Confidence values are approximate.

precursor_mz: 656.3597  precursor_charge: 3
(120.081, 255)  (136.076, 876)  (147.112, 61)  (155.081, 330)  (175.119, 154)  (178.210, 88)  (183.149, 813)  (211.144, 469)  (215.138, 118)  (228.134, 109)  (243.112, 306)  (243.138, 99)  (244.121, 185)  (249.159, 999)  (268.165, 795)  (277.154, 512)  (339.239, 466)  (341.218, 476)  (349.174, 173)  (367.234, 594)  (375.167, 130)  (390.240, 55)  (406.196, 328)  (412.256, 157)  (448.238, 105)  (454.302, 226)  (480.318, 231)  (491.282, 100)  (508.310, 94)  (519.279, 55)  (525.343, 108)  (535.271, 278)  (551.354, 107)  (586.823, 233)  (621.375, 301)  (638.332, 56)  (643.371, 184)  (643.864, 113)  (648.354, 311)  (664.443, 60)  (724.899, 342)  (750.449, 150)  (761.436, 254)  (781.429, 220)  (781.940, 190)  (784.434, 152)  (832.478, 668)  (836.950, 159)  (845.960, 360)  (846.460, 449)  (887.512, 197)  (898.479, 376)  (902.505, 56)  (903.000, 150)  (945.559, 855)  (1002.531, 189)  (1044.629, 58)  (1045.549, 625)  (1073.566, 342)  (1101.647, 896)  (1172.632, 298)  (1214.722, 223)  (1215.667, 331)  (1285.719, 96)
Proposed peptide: YLELYIVADHTLFLTR - secure
PTMs: none; Precursor mass error: +0.4 ppm; Bond coverage: 12 of 15; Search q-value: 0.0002; Observed mass: 1966.057 Da
Fragment ions: 120.08 imm. F | 136.08 imm. Y | 175.12 y1+ | 249.16 a2+ | 277.15 b2+ | 390.24 internal LYI | 406.20 b3+ | 491.28 a4+ | 519.28 b4+ | 586.82 y10++ | 643.37 y11++ | 643.86 y11++ iso1 | 724.90 y12++ | 750.45 y6+ | 781.43 y13++ | 781.94 y13++ iso1 | 836.95 y14-H2O++ | 845.96 y14++ | 846.46 b14++ | 887.51 y7+ | 902.51 y15++ | 1002.53 y8+ | 1073.57 y9+ | 1172.63 y10+ | 1285.72 y11+

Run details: Experimental condition: run type: standard; material: synthetic tryptic peptide pool. MS2 spectra: HCD, acquired on Orbitrap Fusion ETD. Source: synthetic peptides.